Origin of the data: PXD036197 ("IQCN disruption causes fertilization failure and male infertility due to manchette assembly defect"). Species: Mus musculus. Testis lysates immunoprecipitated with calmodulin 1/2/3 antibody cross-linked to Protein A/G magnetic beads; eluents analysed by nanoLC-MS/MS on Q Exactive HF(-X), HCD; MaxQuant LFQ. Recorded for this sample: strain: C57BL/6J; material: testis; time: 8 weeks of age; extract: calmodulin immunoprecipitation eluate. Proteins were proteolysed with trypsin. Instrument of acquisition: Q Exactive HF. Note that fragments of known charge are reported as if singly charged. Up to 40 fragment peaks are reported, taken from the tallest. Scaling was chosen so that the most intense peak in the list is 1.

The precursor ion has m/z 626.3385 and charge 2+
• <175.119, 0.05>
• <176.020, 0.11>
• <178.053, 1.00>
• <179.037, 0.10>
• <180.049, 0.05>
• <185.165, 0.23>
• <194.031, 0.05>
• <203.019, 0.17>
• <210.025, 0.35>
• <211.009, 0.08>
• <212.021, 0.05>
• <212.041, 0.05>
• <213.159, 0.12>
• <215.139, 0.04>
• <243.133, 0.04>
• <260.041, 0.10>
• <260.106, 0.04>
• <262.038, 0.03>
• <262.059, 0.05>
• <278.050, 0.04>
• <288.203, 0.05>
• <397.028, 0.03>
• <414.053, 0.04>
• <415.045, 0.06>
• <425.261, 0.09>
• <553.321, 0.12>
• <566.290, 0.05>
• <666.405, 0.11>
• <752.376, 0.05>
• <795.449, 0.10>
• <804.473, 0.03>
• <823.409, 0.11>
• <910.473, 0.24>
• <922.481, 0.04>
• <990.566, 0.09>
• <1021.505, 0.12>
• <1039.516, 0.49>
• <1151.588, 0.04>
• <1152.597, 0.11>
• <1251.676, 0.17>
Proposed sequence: VLEDEIQHLR
Probability: 99%
Other candidates: none
Mods: none | Formula: C54H90N16O18 | Monoisotopic mass: 1250.6619 Da | Matched intensity: 41% | Bonds covered: 9 of 9 | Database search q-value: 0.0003 | Protein match: Coiled-coil domain-containing protein 13 (Ccdc13, D3YV10) | Protein positions: 75-84 | Taxon: Mus musculus | Measured neutral mass: 1250.662 Da | Order not shown by the fragments: none
Assigned peaks:
• <175.119, 0.05> y1
• <176.020, 0.11> ?
• <178.053, 1.00> ?
• <179.037, 0.10> ?
• <180.049, 0.05> ?
• <185.165, 0.23> a2
• <194.031, 0.05> ?
• <203.019, 0.17> ?
• <210.025, 0.35> ?
• <211.009, 0.08> ?
• <212.021, 0.05> ?
• <212.041, 0.05> ?
• <213.159, 0.12> b2
• <215.139, 0.04> ?
• <243.133, 0.04> ?
• <260.041, 0.10> ?
• <260.106, 0.04> ?
• <262.038, 0.03> ?
• <262.059, 0.05> ?
• <278.050, 0.04> ?
• <288.203, 0.05> y2
• <397.028, 0.03> ?
• <414.053, 0.04> ?
• <415.045, 0.06> ?
• <425.261, 0.09> y3
• <553.321, 0.12> y4
• <566.290, 0.05> ?
• <666.405, 0.11> y5
• <752.376, 0.05> ?
• <795.449, 0.10> y6
• <804.473, 0.03> ?
• <823.409, 0.11> ?
• <910.473, 0.24> y7
• <922.481, 0.04> ?
• <990.566, 0.09> ?
• <1021.505, 0.12> y8-H2O
• <1039.516, 0.49> y8
• <1151.588, 0.04> ?
• <1152.597, 0.11> y9
• <1251.676, 0.17> precursor